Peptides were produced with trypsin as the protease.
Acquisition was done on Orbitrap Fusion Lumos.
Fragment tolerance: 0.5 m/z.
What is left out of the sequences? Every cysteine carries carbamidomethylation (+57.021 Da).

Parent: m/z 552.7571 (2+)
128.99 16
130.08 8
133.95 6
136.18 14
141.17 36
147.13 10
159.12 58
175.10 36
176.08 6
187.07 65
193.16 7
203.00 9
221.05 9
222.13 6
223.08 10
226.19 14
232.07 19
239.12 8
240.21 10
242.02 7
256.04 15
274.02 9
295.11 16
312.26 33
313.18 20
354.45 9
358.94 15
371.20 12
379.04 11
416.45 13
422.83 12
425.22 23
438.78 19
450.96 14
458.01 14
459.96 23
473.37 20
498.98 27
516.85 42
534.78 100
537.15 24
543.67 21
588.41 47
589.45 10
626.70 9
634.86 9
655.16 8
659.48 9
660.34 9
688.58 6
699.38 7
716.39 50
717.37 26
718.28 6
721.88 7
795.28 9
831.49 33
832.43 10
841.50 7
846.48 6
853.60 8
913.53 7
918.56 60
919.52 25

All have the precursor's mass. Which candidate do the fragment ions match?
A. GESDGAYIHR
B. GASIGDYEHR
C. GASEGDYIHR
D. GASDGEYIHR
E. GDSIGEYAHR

Best fit: A

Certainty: almost certain, 99%
Peak annotations: 187.07 -> b2 | 918.56 -> y8 | 159.12 -> a2 | 716.39 -> y6 | 588.41 -> y4 | 175.10 -> y1 | 831.49 -> y7 | 312.26 -> y2 | 717.37 -> y6 M+1 | 919.52 -> y8 M+1 | 459.96 -> y8++ | 425.22 -> y3 | 543.67 -> p-H2O++ | 295.11 -> y2-NH3 | 256.04 -> b3-H2O | 358.94 -> y6++ | 136.18 -> imm Y | 416.45 -> y7++ | 371.20 -> b4-H2O | 589.45 -> y4 M+1 | 832.43 -> y7 M+1 | 274.02 -> b3 | 659.48 -> y5 | 699.38 -> y6-NH3